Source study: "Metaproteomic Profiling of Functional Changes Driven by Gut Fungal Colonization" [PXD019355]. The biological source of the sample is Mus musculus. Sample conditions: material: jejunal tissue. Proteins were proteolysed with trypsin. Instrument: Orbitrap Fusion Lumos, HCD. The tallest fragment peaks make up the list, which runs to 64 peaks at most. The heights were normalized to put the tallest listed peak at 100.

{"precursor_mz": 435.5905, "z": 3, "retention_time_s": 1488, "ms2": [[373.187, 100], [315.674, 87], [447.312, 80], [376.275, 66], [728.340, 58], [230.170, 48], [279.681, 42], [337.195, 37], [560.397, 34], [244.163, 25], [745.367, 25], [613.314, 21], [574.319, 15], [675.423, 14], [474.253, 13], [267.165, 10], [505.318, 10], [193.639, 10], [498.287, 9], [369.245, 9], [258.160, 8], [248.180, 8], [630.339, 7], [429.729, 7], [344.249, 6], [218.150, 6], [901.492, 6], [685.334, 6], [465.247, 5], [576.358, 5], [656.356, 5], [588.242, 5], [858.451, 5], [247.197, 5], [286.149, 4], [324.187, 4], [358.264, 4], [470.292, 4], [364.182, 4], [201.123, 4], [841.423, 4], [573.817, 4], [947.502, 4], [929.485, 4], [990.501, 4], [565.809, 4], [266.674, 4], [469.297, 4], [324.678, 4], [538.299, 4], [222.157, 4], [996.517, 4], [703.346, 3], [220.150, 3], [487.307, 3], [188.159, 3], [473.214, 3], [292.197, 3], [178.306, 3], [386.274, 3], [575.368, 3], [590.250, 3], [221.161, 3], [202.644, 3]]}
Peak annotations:
- y1, 376.275
- y2, 447.312
- y3, 560.397
- y4, 675.423
- b1, 386.274
- b1^2, 193.639
- b2^2, 258.160
- b3, 630.339
- b3^2, 315.674
- b4, 745.367
- b4^2, 373.187
- b5, 858.451
- b5^2, 429.729
- b6, 929.485
- b6^2, 465.247
- y1-H2O, 358.264
- b2-NH3, 498.287
- b3-NH3, 613.314
- b4-NH3, 728.340
- b4-H2O^2, 364.182
- b5-NH3, 841.423
- a6, 901.492
- tag ion, 230.170
Top hit: [TMT6plex]-REDDIAK[TMT6plex] (high)
Modifications: a TMT 6/10/11-plex tag on the N-terminus and a TMT 6/10/11-plex tag on K7 | Chemical formula: C50[13C]8H99N13[15N]2O18 | Precursor error: -0.4 ppm | Intensity explained: 67% | Bonds covered: 6 of 6 | Protein: Xanthine dehydrogenase/oxidase (Xdh, Q00519) | Location: 429-435 | Residues the ladder does not order: none